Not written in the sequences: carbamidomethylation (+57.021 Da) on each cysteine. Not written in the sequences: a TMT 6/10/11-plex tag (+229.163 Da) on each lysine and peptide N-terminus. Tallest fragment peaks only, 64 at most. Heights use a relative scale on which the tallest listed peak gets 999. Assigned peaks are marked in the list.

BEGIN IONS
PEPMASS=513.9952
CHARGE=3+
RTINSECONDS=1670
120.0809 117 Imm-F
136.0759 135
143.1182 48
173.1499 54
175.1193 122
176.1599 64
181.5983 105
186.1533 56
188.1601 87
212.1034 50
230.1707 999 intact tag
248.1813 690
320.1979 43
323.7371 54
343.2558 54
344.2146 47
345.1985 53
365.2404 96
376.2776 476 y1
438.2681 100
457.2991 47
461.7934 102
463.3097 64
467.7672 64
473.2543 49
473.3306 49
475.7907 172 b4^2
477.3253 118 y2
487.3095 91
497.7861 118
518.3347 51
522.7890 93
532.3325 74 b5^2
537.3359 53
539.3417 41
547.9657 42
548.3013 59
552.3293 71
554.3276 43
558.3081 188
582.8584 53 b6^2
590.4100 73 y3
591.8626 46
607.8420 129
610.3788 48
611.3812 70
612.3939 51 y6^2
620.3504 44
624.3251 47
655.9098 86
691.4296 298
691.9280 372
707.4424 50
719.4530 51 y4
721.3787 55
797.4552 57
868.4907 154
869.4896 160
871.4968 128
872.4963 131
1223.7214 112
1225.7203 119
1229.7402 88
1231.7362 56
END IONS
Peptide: SKFELTK
Assignment confidence: 99%
Formula: C63[13C]12H125N12[15N]3O18; Matched intensity: 29%; Species: Rattus norvegicus; Observed mass: 1538.964 Da; Order taken from the database: K2-F3

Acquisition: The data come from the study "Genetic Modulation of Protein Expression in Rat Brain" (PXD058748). The sample was taken from Rattus norvegicus. Conditions of this sample: material: whole brain. Peptides were produced with trypsin as the protease. Tandem mass spectra were obtained on Orbitrap Fusion by means of HCD fragmentation.